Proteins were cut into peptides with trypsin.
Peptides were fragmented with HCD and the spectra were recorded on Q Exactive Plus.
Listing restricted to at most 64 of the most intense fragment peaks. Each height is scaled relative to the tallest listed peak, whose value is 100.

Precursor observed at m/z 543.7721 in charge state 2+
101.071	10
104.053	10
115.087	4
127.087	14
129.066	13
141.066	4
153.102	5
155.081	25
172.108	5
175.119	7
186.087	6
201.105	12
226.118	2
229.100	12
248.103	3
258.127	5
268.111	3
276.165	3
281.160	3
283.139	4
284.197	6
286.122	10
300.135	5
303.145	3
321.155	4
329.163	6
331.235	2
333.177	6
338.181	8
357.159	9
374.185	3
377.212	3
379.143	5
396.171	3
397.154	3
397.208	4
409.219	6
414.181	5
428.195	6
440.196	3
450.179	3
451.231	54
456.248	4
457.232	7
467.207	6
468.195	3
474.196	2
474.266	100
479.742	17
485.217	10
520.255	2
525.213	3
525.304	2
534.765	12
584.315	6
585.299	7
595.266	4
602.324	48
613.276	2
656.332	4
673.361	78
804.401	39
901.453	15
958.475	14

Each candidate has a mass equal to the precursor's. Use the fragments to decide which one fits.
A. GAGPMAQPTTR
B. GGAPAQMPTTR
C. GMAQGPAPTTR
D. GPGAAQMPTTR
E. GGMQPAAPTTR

Answer: A, GAGPMAQPTTR. Matched b and y ions by option: 17 for A, 10 for B, 5 for C, 8 for D and 5 for E.

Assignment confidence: 99%
Peak assignments: a2 = 101.071 | immonium M = 104.053 | int. GP-CO = 127.087 | b2 = 129.066 | int. GP = 155.081 | y1 = 175.119 | b3 = 186.087 | int. PM-CO = 201.105 | int. QP = 226.118 | int. PM = 229.100 | y2 = 276.165 | b4 = 283.139 | int. GPM = 286.122 | int. PMA = 300.135 | int. AGPM = 357.159 | y3 = 377.212 | b5-H2O = 396.171 | b5 = 414.181 | int. PMAQ = 428.195 | y8²⁺ = 451.231 | b6-H2O = 467.207 | y4 = 474.266 | y9²⁺ = 479.742 | b6 = 485.217 | prec-H2O²⁺ = 534.765 | y5-H2O = 584.315 | y5-NH3 = 585.299 | b7-H2O = 595.266 | y5 = 602.324 | b7 = 613.276 | y6-NH3 = 656.332 | y6 = 673.361 | y7 = 804.401 | y8 = 901.453 | y9 = 958.475